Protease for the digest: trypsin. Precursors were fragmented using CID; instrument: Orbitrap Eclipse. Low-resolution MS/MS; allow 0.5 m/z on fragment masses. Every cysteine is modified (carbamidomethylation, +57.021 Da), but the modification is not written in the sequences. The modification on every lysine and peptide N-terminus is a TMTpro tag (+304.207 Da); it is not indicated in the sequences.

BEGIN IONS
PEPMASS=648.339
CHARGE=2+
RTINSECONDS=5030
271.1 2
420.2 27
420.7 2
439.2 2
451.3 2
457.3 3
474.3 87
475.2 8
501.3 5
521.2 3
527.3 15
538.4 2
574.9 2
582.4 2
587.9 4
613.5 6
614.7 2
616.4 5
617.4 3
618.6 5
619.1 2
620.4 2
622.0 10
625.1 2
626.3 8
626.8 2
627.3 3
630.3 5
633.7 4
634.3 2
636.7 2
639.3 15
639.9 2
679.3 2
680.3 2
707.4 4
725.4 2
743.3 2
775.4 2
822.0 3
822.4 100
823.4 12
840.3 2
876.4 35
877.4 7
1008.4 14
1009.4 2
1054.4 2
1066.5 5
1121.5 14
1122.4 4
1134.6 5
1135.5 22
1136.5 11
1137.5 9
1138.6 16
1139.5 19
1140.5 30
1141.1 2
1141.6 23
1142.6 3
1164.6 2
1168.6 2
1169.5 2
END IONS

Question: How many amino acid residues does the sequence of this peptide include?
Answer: Its length is 7 residues.

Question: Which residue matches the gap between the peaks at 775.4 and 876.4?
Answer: Measured gap 101.0 versus residue mass 101.0: a match to threonine (T).

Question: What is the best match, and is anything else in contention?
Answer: {"DTWDWLR": "confident"}

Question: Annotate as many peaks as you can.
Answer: 822.4 (b4) | 474.3 (y3) | 876.4 (y6) | 420.2 (b1) | 639.3 (precursor-H2O(2+)) | 1121.5 (b6) | 1008.4 (b5) | 823.4 (b4 M+1) | 475.2 (y3 M+1) | 877.4 (y6 M+1) | 1122.4 (b6 M+1) | 707.4 (b3) | 457.3 (y3-NH3) | 521.2 (b2) | 775.4 (y5) | 1009.4 (b5 M+1)